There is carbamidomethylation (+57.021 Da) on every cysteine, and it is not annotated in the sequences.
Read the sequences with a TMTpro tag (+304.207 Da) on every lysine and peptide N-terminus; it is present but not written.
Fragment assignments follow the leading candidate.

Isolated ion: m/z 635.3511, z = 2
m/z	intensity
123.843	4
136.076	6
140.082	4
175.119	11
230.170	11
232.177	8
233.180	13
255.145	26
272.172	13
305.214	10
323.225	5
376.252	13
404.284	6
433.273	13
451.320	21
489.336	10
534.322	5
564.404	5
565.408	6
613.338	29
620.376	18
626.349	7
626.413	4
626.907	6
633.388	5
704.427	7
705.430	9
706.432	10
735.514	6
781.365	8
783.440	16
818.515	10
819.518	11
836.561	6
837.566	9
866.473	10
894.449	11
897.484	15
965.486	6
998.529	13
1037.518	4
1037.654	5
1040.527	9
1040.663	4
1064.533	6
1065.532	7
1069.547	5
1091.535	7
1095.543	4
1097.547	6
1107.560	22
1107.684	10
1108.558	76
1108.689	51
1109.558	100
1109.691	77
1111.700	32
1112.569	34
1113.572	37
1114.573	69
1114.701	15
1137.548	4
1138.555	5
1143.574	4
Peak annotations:
175.119 → y(1)
272.172 → y(2)
781.365 → y(6)
894.449 → y(7)
376.252 → b(1)
489.336 → b(2)
620.376 → b(3)
783.440 → b(4)
897.484 → b(5)
998.529 → b(6)
255.145 → y(2)-17
626.349 → p-18^2
136.076 → Y immonium
305.214 → whole tag
Leading candidate: ALMYNTPR (confidence 99%)
Precursor mass error: +0.4 ppm | Intensity explained: 18% | Bond coverage: 7 of 7 | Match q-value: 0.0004 | Precursor neutral mass: 1268.688 Da | Cleavage: one end was not made by the enzyme | Order not shown by the fragments: none

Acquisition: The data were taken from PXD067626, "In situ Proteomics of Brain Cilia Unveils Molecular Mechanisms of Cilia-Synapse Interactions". Biological source: Mus musculus. Sample conditions: extract: streptavidin-enriched biotinylated proteins; fraction: fraction 8. Proteolysis: trypsin. Fragmentation = HCD.